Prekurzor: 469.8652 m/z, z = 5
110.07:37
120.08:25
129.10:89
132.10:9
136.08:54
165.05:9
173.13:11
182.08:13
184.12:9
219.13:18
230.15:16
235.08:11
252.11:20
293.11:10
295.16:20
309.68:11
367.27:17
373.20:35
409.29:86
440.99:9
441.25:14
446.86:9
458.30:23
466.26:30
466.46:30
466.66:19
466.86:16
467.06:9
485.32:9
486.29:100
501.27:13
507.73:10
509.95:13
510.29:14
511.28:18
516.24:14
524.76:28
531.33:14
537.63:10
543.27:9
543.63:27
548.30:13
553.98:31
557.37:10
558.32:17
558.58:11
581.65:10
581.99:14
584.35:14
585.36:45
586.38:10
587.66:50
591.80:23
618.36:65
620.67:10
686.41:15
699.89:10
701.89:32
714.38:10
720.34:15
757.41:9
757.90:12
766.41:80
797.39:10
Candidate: RICIVTKEGIREETVSLRKD (99%)
Modifications: none | Calculated monoisotopic mass: 2344.2897 Da | Error: -0.0 ppm | Share of listed intensity explained: 49% | Backbone bonds with an ion: 10 of 19 | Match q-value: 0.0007 | Protein match: Proteasome subunit beta type-1 (PSMB1, P20618) | Residues: 222-241 | Precursor neutral mass: 2344.290 Da | Stretches of unproven order: R1-C3, G9-E13, L17-D20
Fragment ions:
  230.15 internal-TK
  309.68 y5(2+)
  373.20 b3
  466.26 parent-18(5+)
  466.46 parent-17(5+)
  466.66 parent-17(5+) 13C
  466.86 parent-17(5+) 13C2
  467.06 parent-17(5+) 13C3
  485.32 internal-SLRK
  486.29 b4
  509.95 b13(3+)
  511.28 y13(3+)
  516.24 internal-REET
  531.33 y4
  543.63 b14(3+)
  553.98 y14(3+)
  585.36 b5
  587.66 y15(3+)
  618.36 y5
  620.67 y16(3+)
  686.41 b6
  701.89 y12(2+)
  757.41 y13-18(2+)
  757.90 y13-17(2+)
  766.41 y13(2+)

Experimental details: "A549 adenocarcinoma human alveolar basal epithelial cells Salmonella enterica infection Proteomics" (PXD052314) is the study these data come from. The study covers Escherichia coli and Homo sapiens. There was no protease digestion in this experiment. Acquisition: HCD on Orbitrap Exploris 480.